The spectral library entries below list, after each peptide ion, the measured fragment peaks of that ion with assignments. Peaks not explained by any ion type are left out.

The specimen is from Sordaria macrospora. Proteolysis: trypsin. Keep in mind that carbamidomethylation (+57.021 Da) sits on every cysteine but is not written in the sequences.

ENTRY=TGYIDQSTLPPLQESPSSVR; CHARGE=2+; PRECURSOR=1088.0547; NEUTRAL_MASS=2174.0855
M/Z & height & label \\
322.139 & 0.06 & b3 \\
357.178 & 0.01 & int(IDQ) \\
407.230 & 0.01 & a4 \\
435.225 & 0.01 & b4 \\
532.238 & 0.01 & b5-H2O \\
545.308 & 0.04 & y5 \\
550.251 & 0.02 & b5 \\
598.818 & 0.02 & y11++ \\
632.337 & 0.04 & y6 \\
660.298 & 0.02 & b6-H2O \\
661.292 & 0.01 & b6-NH3 \\
678.312 & 0.02 & b6 \\
761.378 & 0.03 & y7 \\
848.377 & 0.04 & b8-H2O \\
866.392 & 0.02 & b8 \\
889.435 & 0.03 & y8 \\
961.462 & 0.05 & b9-H2O \\
1099.569 & 0.06 & y10 \\
1178.621 & 0.01 & y11-H2O \\
1179.612 & 0.05 & y11-NH3 \\
1196.627 & 1.00 & y11 \\
1309.709 & 0.08 & y12 \\
1410.759 & 0.06 & y13 \\
1497.802 & 0.03 & y14 \\
END
Confidence: 0.99

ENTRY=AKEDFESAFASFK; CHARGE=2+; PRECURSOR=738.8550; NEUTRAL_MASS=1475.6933
M/Z & height & label \\
120.081 & 0.12 & immonium F \\
129.102 & 1.00 & y1-H2O \\
130.086 & 0.05 & y1-NH3 \\
147.113 & 0.09 & y1 \\
183.113 & 0.04 & b2-NH3 \\
200.139 & 0.26 & b2 \\
240.134 & 0.03 & int(KE-H2O) \\
245.077 & 0.01 & int(ED) \\
258.145 & 0.01 & int(KE) \\
277.118 & 0.03 & int(FE) \\
294.180 & 0.09 & y2 \\
311.171 & 0.06 & b3-H2O \\
329.181 & 0.10 & b3 \\
381.213 & 0.14 & y3 \\
392.143 & 0.02 & int(EDF) \\
444.209 & 0.07 & b4 \\
452.250 & 0.13 & y4 \\
563.283 & 0.01 & a5 \\
591.275 & 0.03 & b5 \\
599.318 & 0.11 & y5 \\
670.354 & 0.08 & y6 \\
703.332 & 0.08 & y12++ \\
729.840 & 0.01 & parent-H2O++ \\
757.387 & 0.20 & y7 \\
807.355 & 0.02 & b7 \\
868.418 & 0.02 & y8-H2O \\
878.395 & 0.04 & b8 \\
886.429 & 0.18 & y8 \\
1025.459 & 0.03 & b9 \\
1033.496 & 0.21 & y9 \\
1096.493 & 0.03 & b10 \\
1130.514 & 0.02 & y10-H2O \\
1148.523 & 0.29 & y10 \\
1165.510 & 0.01 & b11-H2O \\
1183.525 & 0.02 & b11 \\
1259.566 & 0.11 & y11-H2O \\
1277.570 & 0.54 & y11 \\
END
Confidence: 0.99